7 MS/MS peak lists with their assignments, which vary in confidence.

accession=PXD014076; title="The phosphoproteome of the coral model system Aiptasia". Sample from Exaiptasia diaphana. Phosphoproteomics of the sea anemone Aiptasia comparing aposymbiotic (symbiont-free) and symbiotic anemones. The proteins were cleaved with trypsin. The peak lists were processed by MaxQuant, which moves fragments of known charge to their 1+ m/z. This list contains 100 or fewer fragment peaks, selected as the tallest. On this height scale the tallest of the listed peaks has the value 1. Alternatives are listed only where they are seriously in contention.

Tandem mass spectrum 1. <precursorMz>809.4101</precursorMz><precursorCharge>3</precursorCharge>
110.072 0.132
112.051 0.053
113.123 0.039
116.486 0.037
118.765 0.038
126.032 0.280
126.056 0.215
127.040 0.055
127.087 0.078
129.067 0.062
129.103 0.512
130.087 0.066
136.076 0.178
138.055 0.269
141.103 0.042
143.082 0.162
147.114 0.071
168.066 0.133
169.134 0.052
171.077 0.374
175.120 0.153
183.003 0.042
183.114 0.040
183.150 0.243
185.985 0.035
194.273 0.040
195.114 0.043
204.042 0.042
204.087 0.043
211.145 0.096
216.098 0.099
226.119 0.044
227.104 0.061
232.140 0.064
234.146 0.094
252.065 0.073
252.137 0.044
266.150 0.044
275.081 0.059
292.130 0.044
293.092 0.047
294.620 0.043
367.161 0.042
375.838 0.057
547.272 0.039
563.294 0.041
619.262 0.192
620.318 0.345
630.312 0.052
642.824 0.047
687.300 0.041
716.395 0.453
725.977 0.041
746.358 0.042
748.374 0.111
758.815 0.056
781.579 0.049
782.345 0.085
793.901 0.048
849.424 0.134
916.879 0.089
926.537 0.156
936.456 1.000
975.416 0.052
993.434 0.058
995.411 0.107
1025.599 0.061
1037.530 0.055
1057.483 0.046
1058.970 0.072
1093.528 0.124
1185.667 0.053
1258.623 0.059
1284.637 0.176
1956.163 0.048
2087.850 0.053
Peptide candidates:
1. KISTASQPIVTS[Phospho]PVSTQGPSFGR selected as M+1 (confidence 0.75)
2. KISTASQPIVT[Phospho]SPVSTQGPSFGR selected as M+1 (confidence 0.15)
What each peak is for the first candidate: [(936.456, "y9"), (716.395, "b7"), (620.318, "y6"), (926.537, "b9"), (175.120, "y1"), (849.424, "y8"), (748.374, "y7"), (232.140, "y2"), (1025.599, "b10"), (292.130, "int(SFG)"), (563.294, "y5")]

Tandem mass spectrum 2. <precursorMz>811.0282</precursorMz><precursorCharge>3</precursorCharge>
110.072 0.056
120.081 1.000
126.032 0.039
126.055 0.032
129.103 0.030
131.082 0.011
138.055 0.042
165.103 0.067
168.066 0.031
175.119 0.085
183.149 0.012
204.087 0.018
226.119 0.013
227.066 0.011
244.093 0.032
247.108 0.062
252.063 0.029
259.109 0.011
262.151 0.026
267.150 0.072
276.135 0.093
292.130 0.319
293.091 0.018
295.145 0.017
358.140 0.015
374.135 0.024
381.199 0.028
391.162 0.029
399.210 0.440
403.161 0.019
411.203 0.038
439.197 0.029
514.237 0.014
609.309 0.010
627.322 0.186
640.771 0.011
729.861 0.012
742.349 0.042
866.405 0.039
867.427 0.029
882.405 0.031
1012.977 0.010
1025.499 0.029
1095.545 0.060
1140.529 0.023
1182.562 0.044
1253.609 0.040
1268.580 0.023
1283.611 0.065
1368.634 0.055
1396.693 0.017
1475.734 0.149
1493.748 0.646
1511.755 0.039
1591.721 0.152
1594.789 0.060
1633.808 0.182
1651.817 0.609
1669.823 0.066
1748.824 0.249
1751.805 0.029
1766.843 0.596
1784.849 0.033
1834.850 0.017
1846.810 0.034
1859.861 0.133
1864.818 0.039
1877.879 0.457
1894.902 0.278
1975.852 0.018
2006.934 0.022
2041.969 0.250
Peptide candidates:
1. SGFFQDGTPLTGSRAS[Phospho]DLDHSR (confidence 0.75)
2. SGFFQDGTPLTGS[Phospho]RASDLDHSR (confidence 0.25)
What each peak is for the first candidate: [(120.081, "Imm-F"), (1493.748, "y14-H3PO4"), (1651.817, "y16-H3PO4"), (1766.843, "y17-H3PO4"), (399.210, "y3"), (292.130, "b3"), (1894.902, "y18-H3PO4"), (2041.969, "y19-H3PO4"), (627.322, "y5"), (1591.721, "y14"), (276.135, "int(FQ)"), (175.119, "y1"), (267.150, "int(FF-CO)"), (1283.611, "y12-H3PO4"), (1594.789, "y15-H3PO4"), (110.072, "Imm-H"), (1182.562, "y11-H3PO4"), (742.349, "y6"), (1864.818, "y17"), (411.203, "a4"), (1846.810, "y17-H2O"), (244.093, "int(QD)"), (882.405, "y8-H3PO4"), (439.197, "b4"), (391.162, "int(FQD)"), (381.199, "y3-H2O"), (262.151, "y2"), (1975.852, "y18-NH3"), (1396.693, "y13-H3PO4"), (295.145, "int(FF)"), (514.237, "y4"), (640.771, "y11(2+)"), (609.309, "y5-H2O")]

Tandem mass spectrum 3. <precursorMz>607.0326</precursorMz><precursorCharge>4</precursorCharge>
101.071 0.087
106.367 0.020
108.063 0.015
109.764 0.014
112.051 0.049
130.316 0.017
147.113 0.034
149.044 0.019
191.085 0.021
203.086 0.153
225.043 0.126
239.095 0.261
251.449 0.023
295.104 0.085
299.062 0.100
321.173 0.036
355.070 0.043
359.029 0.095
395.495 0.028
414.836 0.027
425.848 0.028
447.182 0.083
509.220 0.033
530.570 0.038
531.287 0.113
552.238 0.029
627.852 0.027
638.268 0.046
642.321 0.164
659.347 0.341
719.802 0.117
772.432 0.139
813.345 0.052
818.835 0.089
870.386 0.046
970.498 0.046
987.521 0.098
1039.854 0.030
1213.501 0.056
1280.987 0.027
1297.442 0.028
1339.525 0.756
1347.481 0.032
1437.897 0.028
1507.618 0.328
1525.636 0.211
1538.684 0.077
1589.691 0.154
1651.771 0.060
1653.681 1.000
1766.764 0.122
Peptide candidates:
1. M[Oxidation]AELQGQLGNQDVSQIQQQQK and a calcium ion in place of two protons (+37.947 Da), position not fixed by the fragments (confidence 0.40)
What each peak is: [(1653.681, "b15"), (1339.525, "b12"), (659.347, "y5"), (1507.618, "b14-H2O"), (1525.636, "b14"), (642.321, "y5-NH3"), (1589.691, "b15-CH4SO"), (772.432, "y6"), (1766.764, "b16"), (531.287, "y4"), (987.521, "y8"), (101.071, "Imm-Q"), (1538.684, "y13"), (1651.771, "y14"), (970.498, "y8-NH3"), (147.113, "y1"), (191.085, "a2")]

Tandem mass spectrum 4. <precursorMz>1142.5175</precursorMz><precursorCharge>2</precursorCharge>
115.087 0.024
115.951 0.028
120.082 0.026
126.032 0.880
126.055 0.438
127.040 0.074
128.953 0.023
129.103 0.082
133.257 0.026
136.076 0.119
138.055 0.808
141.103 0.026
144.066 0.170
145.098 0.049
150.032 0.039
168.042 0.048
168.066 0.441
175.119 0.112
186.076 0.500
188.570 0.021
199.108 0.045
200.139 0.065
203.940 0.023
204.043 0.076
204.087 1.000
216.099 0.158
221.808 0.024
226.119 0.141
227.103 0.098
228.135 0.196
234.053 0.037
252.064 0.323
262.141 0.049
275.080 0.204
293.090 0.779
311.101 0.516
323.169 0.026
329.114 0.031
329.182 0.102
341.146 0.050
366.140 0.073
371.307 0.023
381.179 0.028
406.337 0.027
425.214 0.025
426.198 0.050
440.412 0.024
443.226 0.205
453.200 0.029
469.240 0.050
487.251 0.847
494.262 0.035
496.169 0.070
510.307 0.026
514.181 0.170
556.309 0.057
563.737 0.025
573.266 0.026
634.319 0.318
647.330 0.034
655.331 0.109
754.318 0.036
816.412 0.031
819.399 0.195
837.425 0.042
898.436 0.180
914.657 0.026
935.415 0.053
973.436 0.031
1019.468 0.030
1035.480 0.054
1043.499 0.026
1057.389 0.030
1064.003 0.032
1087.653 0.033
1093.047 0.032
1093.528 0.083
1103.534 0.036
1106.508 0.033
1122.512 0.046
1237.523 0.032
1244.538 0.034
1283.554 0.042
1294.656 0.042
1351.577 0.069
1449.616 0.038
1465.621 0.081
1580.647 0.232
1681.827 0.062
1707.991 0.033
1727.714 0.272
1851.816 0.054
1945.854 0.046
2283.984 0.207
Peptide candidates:
1. LNTNIFDNNDSTDGQFPQDK selected as M+1 (confidence 0.99)
Matched intensity: 25%
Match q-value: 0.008
What each peak is: [(487.251, "y4"), (634.319, "y5"), (1727.714, "y15"), (1580.647, "y14"), (443.226, "b4"), (228.135, "b2"), (819.399, "y7"), (329.182, "b3"), (129.103, "y1-H2O"), (1465.621, "y13"), (1351.577, "y12"), (200.139, "a2"), (556.309, "b5"), (1035.480, "y9"), (341.146, "int(PQD)"), (469.240, "y4-H2O"), (426.198, "b4-NH3"), (262.141, "y2"), (1122.512, "y10"), (1237.523, "y11"), (120.082, "Imm-F"), (425.214, "b4-H2O")]

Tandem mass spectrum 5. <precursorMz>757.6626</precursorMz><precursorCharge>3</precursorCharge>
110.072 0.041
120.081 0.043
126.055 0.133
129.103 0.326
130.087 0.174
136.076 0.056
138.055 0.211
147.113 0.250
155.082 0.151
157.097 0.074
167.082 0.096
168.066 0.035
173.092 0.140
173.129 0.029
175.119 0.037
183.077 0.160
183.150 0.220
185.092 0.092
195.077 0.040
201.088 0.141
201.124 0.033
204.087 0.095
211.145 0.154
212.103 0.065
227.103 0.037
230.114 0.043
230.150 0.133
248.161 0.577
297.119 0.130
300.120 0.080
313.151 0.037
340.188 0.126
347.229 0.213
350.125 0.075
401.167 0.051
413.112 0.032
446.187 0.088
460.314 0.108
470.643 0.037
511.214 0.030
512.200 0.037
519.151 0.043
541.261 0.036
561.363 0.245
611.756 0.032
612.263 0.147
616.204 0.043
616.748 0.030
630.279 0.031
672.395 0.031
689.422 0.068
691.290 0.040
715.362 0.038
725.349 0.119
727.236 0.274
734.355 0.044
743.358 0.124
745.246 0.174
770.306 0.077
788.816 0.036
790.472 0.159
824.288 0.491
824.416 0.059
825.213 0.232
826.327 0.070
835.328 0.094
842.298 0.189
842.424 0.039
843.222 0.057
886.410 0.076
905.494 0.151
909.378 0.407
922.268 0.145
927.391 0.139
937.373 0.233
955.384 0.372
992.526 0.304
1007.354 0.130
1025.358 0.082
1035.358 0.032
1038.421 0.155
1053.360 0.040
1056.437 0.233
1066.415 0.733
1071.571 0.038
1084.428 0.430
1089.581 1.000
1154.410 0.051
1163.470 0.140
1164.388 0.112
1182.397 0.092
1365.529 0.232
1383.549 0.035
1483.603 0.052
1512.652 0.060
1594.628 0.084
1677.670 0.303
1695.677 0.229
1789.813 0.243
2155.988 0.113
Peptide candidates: no confident match

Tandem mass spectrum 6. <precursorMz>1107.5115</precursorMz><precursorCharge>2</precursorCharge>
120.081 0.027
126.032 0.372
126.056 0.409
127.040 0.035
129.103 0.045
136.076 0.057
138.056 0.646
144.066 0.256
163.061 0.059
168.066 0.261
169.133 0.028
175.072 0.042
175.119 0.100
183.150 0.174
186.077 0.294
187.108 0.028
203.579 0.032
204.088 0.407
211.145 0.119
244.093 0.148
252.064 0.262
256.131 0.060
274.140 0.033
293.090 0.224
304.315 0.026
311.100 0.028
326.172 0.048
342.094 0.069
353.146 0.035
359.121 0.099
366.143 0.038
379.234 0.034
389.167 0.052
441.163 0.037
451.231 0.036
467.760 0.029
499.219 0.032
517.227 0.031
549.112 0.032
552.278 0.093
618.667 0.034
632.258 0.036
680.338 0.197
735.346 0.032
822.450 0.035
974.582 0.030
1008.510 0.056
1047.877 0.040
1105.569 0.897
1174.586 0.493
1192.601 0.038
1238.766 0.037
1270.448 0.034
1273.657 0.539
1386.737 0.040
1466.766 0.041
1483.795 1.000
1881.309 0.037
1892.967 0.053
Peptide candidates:
1. SSVDQDPLVS[Phospho]PNTIQTFER selected as M+1 (confidence 0.99)
Matched intensity: 51%
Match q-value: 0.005
What each peak is: [(1483.795, "y13-H3PO4"), (1105.569, "y9"), (1273.657, "y11-H3PO4"), (1174.586, "y10-H3PO4"), (680.338, "y5"), (183.150, "int(PL-CO)"), (244.093, "int(DQ)"), (211.145, "int(PL)"), (175.119, "y1"), (359.121, "int(DQD)"), (552.278, "y4"), (256.131, "b3-H2O"), (1008.510, "y8"), (389.167, "b4"), (326.172, "int(DPL)"), (175.072, "b2"), (1386.737, "y12-H3PO4"), (451.231, "y3"), (632.258, "b6"), (274.140, "b3"), (499.219, "b5-H2O"), (517.227, "b5"), (187.108, "int(SV)"), (120.081, "Imm-F")]

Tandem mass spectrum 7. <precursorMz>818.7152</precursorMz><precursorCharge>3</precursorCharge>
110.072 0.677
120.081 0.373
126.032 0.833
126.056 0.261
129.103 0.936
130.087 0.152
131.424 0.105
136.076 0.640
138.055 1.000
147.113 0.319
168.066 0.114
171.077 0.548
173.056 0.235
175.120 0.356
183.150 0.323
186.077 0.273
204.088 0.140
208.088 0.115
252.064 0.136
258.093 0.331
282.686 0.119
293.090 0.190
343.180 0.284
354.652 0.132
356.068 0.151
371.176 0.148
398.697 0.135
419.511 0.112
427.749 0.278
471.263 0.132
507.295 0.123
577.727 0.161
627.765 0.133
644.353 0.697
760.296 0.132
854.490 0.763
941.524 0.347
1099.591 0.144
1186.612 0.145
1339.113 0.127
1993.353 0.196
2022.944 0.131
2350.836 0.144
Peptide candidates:
1. GMS[Phospho]LVDKDVN[Deamidated]GASSASPLHNFVK (confidence 0.85)
Precursor error: -2.5 ppm
Matched intensity: 44%
What each peak is: [(129.103, "y1-H2O"), (854.490, "y7"), (644.353, "y5"), (110.072, "Imm-H"), (120.081, "Imm-F"), (941.524, "y8"), (258.093, "b3-H3PO4"), (147.113, "y1"), (427.749, "y7(2+)"), (130.087, "y1-NH3"), (356.068, "b3"), (371.176, "b4-H3PO4"), (1099.591, "y10"), (471.263, "y8(2+)"), (507.295, "y4")]